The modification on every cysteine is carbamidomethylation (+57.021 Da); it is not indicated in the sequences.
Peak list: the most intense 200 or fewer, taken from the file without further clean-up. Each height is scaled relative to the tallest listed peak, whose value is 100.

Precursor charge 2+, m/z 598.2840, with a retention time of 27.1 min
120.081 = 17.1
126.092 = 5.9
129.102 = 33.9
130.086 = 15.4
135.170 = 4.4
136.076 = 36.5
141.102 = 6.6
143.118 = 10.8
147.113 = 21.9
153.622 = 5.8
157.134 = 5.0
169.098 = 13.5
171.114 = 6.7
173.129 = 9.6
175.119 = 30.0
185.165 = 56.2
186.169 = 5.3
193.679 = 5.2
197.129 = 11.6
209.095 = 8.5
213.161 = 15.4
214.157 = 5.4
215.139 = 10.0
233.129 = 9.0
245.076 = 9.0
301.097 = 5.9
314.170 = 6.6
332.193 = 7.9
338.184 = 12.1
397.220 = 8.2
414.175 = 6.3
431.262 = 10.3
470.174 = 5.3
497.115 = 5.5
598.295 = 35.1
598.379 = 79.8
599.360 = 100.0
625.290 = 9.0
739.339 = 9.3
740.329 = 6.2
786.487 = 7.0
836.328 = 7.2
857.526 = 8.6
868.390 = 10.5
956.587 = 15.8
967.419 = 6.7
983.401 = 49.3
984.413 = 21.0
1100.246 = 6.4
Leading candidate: LVDENTGEYR
Posterior probability: 0.99
Precursor mass error: +1.5 ppm
Share of listed intensity explained: 30%
Cleavages seen: 6 of 9
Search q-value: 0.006
Interpreted peaks:
imm Y: 136.076
y1: 175.119
a2: 185.165
a2 isotope: 186.169
b2: 213.161
DE internal: 245.076
y2: 338.184
y5: 625.290
y6: 739.339
y7: 868.390
y8: 983.401

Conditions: Protease: trypsin. Spectra from Q Exactive, fragmentation method HCD.